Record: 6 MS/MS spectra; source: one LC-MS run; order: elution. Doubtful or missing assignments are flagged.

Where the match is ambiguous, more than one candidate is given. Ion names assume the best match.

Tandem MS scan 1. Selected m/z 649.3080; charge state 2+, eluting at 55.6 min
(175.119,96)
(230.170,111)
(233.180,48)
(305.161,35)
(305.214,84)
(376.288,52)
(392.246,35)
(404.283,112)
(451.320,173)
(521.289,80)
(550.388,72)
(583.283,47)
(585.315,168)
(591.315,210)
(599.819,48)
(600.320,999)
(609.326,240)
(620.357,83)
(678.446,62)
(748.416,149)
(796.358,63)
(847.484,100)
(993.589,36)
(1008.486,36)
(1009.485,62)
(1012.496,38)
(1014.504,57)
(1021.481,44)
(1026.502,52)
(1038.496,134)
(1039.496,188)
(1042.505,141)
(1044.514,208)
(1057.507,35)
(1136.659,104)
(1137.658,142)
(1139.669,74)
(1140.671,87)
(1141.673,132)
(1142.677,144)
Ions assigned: 175.119 y1; 583.283 y5; 404.283 b1; 305.161 y2-NH3; 796.358 y8-H3PO4; 376.288 a1; 600.320 precursor-H3PO4^2+; 305.214 tag ion
Leading candidate: [TMTpro]-VGSS[Phospho]SSSFR [tentative] or [TMTpro]-VGS[Phospho]SSSSFR [speculative]
Source protein: Keratin, type II cytoskeletal 8 (Krt8, P11679)

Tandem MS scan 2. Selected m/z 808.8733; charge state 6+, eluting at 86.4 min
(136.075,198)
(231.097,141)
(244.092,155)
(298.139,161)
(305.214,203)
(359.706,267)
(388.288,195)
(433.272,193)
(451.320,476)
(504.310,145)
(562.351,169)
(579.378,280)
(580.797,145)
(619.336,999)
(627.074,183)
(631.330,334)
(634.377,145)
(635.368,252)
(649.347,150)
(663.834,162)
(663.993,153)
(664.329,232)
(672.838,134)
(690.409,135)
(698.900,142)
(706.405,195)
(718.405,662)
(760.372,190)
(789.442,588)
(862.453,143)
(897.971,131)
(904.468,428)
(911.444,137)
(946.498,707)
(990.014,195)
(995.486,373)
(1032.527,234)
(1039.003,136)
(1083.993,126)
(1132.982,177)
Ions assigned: 433.272 b1; 504.310 b2; 619.336 b3; 718.405 b4; 789.442 b5; 904.468 b6; 1032.527 b7; 635.368 y3-H3PO4; 706.405 y4-H3PO4; 634.377 y6-H3PO4^2+; 698.900 y7-H3PO4^2+; 911.444 y10-H3PO4^2+; 995.486 y12-H3PO4^2+; 1039.003 y13-H3PO4^2+; 690.409 a4; 231.097 int(TE); 244.092 int(DQ); 298.139 int(PAE); 562.351 int(EK[TMTpro]); 305.214 tag ion
Leading candidate: [TMTpro]-QADVADQQTTELPAENGETENQSPAS[Phospho]EEEK[TMTpro]EAK[TMTpro]S[Phospho]D [fair] or [TMTpro]-QADVADQQTTELPAENGETENQS[Phospho]PASEEEK[TMTpro]EAK[TMTpro]S[Phospho]D [speculative]
Source protein: Non-histone chromosomal protein HMG-14 (Hmgn1, P18608)

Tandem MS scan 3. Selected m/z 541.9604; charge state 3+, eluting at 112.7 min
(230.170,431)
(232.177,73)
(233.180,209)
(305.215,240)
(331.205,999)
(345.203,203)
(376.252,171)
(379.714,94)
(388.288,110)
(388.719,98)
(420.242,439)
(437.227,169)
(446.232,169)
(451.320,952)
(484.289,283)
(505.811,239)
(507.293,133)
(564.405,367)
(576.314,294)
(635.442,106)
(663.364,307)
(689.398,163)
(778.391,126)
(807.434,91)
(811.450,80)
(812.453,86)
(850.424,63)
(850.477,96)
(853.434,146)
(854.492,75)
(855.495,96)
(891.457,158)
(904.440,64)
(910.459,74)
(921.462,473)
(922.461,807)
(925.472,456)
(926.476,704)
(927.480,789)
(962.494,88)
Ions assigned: 451.320 y1; 564.405 y2; 635.442 y3; 376.252 b1; 507.293 b2; 576.314 b3-H3PO4; 689.398 b4-H3PO4; 891.457 b6-H3PO4; 962.494 b7-H3PO4; 305.215 tag ion
Leading candidate: [TMTpro]-AMS[Phospho]LSDALK[TMTpro] [good]
Mods: a TMTpro tag on the N-terminus, phosphorylation on S3 and a TMTpro tag on K9; Molecular formula: C55[13C]14H121N12[15N]4O23PS; Backbone bonds with an ion: 5 of 8; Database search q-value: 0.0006; Source protein: Perilipin-1 (Plin1, Q8CGN5)

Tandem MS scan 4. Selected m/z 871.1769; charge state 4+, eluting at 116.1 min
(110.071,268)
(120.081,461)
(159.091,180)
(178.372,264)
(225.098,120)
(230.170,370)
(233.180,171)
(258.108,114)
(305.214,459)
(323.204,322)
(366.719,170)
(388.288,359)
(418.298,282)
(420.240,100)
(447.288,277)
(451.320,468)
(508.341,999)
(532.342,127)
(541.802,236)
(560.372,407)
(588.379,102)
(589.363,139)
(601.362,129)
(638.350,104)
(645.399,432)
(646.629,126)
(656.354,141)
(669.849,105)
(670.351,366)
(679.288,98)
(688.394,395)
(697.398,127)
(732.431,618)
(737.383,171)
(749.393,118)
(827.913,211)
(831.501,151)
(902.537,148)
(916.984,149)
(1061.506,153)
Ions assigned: 451.320 y1; 508.341 y2; 645.399 y3; 323.204 y3^2+; 732.431 y4; 366.719 y4^2+; 831.501 y5; 902.537 y6; 418.298 b1; 532.342 b2; 638.350 b6^2+; 601.362 b3-H3PO4; 688.394 b4-H3PO4; 589.363 b6-H3PO4^2+; 737.383 b8-H3PO4^2+; 225.098 int(SH); 258.108 int(QE); 110.071 Imm-H; 120.081 Imm-F; 305.214 tag ion
Leading candidate: [TMTpro]-INS[Phospho]SGK[TMTpro]ES[Phospho]PGSSEFFQEAVSHGK[TMTpro] [tentative] or [TMTpro]-INSS[Phospho]GK[TMTpro]ES[Phospho]PGSSEFFQEAVSHGK[TMTpro] [speculative] or [TMTpro]-INS[Phospho]SGK[TMTpro]ESPGSS[Phospho]EFFQEAVSHGK[TMTpro] [speculative] or [TMTpro]-INS[Phospho]SGK[TMTpro]ESPGS[Phospho]SEFFQEAVSHGK[TMTpro] [speculative]
Source protein: Mesoderm induction early response protein 1 (Mier1, Q5UAK0)

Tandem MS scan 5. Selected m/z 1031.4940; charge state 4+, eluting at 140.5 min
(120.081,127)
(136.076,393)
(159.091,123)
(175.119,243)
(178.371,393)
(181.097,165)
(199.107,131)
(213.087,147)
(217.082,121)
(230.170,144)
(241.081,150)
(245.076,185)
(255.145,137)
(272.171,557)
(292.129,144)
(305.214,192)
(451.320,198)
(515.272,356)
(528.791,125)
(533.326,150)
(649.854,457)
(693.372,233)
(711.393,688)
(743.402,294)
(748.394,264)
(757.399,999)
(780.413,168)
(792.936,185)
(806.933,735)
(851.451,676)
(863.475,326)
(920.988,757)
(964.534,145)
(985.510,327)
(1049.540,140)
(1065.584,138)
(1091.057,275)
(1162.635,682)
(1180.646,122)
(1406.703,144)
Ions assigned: 175.119 y1; 272.171 y2; 515.272 y4; 711.393 y6; 528.791 b6^2+; 649.854 b8^2+; 693.372 b9^2+; 757.399 b10^2+; 806.933 b11^2+; 863.475 b12^2+; 920.988 b13^2+; 985.510 b14^2+; 1049.540 b15^2+; 255.145 y2-NH3; 780.413 y7-H3PO4; 851.451 y8-H3PO4; 964.534 y9-H3PO4; 1065.584 y10-H3PO4; 1162.635 y11-H3PO4; 1406.703 y13-H3PO4; 748.394 b10-H2O^2+; 1091.057 b16-H2O^2+; 181.097 int(PT-H2O); 199.107 int(PT); 217.082 int(ES); 245.076 int(DE); 292.129 int(YQ); 136.076 Imm-Y; 159.091 Imm-W; 305.214 tag ion
Leading candidate: [TMTpro]-TDRLEHLESQVLDEQTYQEDEPTIAS[Phospho]PVGWPR [firm]
Mods: a TMTpro tag on the N-terminus and phosphorylation on S26; Molecular formula: C170[13C]7H274N45[15N]2O64P; Backbone bonds with an ion: 13 of 31; Source protein: Transcription factor ETV6 (Etv6, P97360)

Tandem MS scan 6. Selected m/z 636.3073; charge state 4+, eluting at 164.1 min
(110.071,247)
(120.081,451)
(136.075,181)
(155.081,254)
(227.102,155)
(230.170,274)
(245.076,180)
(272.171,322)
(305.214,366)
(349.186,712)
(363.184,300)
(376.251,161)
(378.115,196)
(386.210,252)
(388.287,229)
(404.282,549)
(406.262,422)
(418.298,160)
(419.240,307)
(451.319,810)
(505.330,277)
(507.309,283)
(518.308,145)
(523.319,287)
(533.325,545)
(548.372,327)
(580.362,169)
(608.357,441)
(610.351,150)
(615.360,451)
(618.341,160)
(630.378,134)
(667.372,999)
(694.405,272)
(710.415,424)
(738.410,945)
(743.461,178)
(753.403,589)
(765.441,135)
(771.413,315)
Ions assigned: 272.171 y2; 419.240 y3; 518.308 y4; 615.360 y5; 406.262 b1; 610.351 b3; 667.372 b4; 738.410 b5; 771.413 y7-H3PO4; 386.210 y7-H3PO4^2+; 710.415 a5; 120.081 Imm-F; 305.214 tag ion
Leading candidate: [TMTpro]-TFGGAPGFSLGS[Phospho]PLSS[Phospho]PVFPR [tentative] or [TMTpro]-TFGGAPGFS[Phospho]LGSPLSS[Phospho]PVFPR [speculative] or [TMTpro]-TFGGAPGFSLGS[Phospho]PLS[Phospho]SPVFPR [speculative]
Source protein: Desmin (Des, P31001)

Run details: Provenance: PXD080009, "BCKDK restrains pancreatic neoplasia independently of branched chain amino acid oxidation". In terms of species, the sample is from Mus musculus. Conditions of this sample: material: pancreas tissue; extract: phosphopeptide enrichment (Fe-NTA). Digestion enzyme: trypsin. Instrument = Orbitrap Fusion Lumos; fragmentation = HCD.